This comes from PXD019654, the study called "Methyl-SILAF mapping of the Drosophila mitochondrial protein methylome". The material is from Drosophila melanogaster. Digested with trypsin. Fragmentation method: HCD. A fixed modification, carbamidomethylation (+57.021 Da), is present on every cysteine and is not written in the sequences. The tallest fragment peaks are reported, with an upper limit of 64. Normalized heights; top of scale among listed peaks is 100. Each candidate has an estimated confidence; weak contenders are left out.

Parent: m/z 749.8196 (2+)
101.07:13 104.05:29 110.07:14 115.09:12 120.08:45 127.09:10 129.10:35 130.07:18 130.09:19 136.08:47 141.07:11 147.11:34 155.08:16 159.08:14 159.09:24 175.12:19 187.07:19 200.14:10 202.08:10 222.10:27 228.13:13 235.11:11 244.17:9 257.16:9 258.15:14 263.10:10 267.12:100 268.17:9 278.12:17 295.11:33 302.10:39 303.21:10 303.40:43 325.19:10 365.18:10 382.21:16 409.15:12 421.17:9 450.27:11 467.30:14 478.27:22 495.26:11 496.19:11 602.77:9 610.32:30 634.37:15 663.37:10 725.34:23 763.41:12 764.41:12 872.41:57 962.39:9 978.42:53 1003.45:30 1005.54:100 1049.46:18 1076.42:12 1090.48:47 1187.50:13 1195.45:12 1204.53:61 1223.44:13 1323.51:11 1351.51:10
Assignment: MYNSMFDCFRK
Estimated confidence: high, 99%
Also possible: none
Mods: only the fixed ones | Formula: C65H95N17O18S3 | Calculated monoisotopic mass: 1497.6203 Da | Error: +2.9 ppm | Matched intensity: 49% | Cleavages seen: 8 of 10 | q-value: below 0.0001 | Neutral mass: 1497.625 Da
Fragment matches:
101.07 13 unknown
104.05 29 imm(M)
110.07 14 unknown
115.09 12 unknown
120.08 45 imm(F)
127.09 10 unknown
129.10 35 y_1-H2O
130.07 18 unknown
130.09 19 y_1-NH3
136.08 47 imm(Y)
141.07 11 unknown
147.11 34 y_1
155.08 16 unknown
159.08 14 unknown
159.09 24 unknown
175.12 19 unknown
187.07 19 unknown
200.14 10 unknown
202.08 10 int(NS)
222.10 27 unknown
228.13 13 unknown
235.11 11 int(FD-CO)
244.17 9 unknown
257.16 9 unknown
258.15 14 unknown
263.10 10 int(FD)
267.12 100 a_2
268.17 9 unknown
278.12 17 int(YN)
295.11 33 b_2
302.10 39 unknown
303.21 10 y_2
303.40 43 unknown
325.19 10 unknown
365.18 10 unknown
382.21 16 unknown
409.15 12 b_3
421.17 9 unknown
450.27 11 unknown
467.30 14 unknown
478.27 22 unknown
495.26 11 unknown
496.19 11 b_4
602.77 9 y_9(2+)
610.32 30 y_4
634.37 15 unknown
663.37 10 unknown
725.34 23 y_5
763.41 12 unknown
764.41 12 unknown
872.41 57 y_6
962.39 9 unknown
978.42 53 unknown
1003.45 30 y_7
1005.54 100 unknown
1049.46 18 unknown
1076.42 12 unknown
1090.48 47 y_8
1187.50 13 y_9-NH3
1195.45 12 unknown
1204.53 61 y_9
1223.44 13 unknown
1323.51 11 unknown
1351.51 10 unknown
Probably mixed in: GPLNIPVSQVAYNK/2 at m/z 750.42, with 155.08: b_2; 268.17: b_3; 382.21: b_4; 495.26: y_4; 1005.54: y_9